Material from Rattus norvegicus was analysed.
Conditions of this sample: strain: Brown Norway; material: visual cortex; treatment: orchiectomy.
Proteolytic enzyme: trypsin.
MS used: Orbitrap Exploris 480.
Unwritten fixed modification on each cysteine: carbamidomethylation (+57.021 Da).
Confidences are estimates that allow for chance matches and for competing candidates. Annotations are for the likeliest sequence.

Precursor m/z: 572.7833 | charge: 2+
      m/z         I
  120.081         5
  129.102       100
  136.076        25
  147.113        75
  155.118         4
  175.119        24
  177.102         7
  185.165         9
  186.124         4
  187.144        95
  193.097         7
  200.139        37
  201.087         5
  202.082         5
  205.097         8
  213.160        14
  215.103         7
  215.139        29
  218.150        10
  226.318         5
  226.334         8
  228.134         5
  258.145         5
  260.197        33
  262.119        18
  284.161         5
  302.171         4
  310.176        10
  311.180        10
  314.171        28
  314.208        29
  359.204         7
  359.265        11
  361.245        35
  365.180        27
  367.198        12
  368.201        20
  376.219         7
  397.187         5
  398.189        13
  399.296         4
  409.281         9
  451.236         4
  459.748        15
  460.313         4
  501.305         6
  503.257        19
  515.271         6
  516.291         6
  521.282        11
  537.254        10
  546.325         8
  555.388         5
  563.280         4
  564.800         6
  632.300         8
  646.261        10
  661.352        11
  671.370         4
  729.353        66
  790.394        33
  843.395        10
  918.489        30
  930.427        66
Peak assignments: y1 +R at 175.12; y3 +PS at 359.20; y5 +GS at 503.26; y6 +E at 632.30; y7 +P at 729.35; y7 2+ at 365.18; y8 +N at 843.40; y9 +S at 930.43; b2 +TI at 215.14; b3 +S at 302.17; b3-H2O at 284.16; a2 at 187.14
Interpretation: TISNPEGSPSR [very high]
Formula: C46H77N15O19
Calculated mass: 1143.5520 Da
Precursor error: +0.0 ppm
Share of listed intensity explained: 32%
Bond coverage: 7 of 10
Neutral mass: 1143.552 Da
Probable co-eluting peptide: NLKEDGISAAK, charge 2, m/z 573.31; its peaks: y1 at 147.11; y2 at 218.15; b2 at 228.13; y4 at 376.22; y6 at 546.33; y7 at 661.35; y8 at 790.39; y9 at 918.49